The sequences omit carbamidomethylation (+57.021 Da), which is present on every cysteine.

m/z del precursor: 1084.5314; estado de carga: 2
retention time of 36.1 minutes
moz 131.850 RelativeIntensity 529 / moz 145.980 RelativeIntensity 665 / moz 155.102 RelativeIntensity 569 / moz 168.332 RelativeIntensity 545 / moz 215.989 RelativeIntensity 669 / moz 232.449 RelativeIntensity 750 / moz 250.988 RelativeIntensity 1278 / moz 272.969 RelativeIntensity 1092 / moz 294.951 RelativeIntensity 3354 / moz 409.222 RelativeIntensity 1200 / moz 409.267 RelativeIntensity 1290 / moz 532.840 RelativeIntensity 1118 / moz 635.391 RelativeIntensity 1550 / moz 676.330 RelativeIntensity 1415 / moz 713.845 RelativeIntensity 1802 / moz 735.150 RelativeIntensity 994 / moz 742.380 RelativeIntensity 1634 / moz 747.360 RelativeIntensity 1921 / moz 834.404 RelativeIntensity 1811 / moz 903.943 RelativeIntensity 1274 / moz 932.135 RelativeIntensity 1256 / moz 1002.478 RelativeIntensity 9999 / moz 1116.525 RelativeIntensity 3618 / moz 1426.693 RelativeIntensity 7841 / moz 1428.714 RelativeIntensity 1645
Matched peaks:
676.330 → y6
747.360 → y7 +A
834.404 → y8 +S
1002.478 → y10 +PA
1116.525 → y11 +N
1426.693 → y14 +PNV
713.845 → y14++
742.380 → b7
Interpretation: VLGQSQEPNVNPASAGN(+0.98)QTQK, probability 35%; alternatively VLGQSQEPNVNPASAGNQTQ(+0.98)K, probability 30%; alternatively VLGQSQEPNVNPASAGNQ(+0.98)TQK, probability 25%
Protein's organism: Homo sapiens

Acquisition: organism=Homo sapiens. Proteins were proteolysed with trypsin. Frag. method: HCD.